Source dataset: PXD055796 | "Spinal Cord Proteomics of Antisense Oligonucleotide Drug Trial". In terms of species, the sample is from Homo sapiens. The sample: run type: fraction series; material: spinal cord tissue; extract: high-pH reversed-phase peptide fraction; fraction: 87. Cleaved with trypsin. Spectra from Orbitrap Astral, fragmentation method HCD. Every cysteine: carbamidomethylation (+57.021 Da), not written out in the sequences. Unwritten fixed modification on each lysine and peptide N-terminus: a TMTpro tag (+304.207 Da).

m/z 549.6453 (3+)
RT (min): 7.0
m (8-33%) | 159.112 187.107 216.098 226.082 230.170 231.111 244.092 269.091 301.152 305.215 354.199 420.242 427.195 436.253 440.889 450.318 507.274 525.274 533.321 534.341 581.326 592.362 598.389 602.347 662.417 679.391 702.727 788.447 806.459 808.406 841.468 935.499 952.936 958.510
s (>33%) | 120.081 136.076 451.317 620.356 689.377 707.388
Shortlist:
1. DSLSVNEFK [0.99]
Modifications: only the fixed ones; Formula: C61[13C]14H121N13[15N]4O23; Precursor error: -1.9 ppm; Share of listed intensity explained: 70%; Bonds covered: 7 of 8; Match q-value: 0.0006; Organism: Homo sapiens; Order not shown by the fragments: N6-E7
Marked peaks:
| m/z | ion |
|---|---|
| 120.081 | immonium F |
| 159.112 | internal SV-CO |
| 187.107 | internal SV |
| 216.098 | internal NE-CO |
| 226.082 | internal NE-H2O |
| 244.092 | internal NE |
| 301.152 | internal SVN |
| 305.215 | whole tag |
| 420.242 | b1 |
| 451.317 | y1 |
| 507.274 | b2 |
| 592.362 | a3 |
| 598.389 | y2 |
| 602.347 | b3-H2O |
| 620.356 | b3 |
| 679.391 | a4 |
| 689.377 | b4-H2O |
| 707.388 | b4 |
| 788.447 | b5-H2O |
| 806.459 | b5 |
| 841.468 | y4 |